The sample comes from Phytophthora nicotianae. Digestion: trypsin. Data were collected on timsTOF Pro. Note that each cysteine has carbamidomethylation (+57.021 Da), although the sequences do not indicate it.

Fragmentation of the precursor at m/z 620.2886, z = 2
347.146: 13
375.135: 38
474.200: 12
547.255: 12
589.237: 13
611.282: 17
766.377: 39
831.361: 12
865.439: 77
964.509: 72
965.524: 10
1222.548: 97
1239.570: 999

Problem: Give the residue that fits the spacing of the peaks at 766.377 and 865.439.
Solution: Between the peaks lies a gap of 99.062, matching valine (V), for which the residue mass is 99.068.

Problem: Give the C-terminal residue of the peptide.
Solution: Lysine, written K.

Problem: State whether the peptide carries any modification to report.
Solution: No, none.

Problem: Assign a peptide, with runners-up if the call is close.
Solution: CDVVDKNFDK - 0.99

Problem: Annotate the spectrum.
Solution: 375.135 [b3], 474.200 [b4], 589.237 [b5], 611.282 [prec-H2O²⁺], 766.377 [y6], 831.361 [b7], 865.439 [y7], 964.509 [y8], 1239.570 [prec]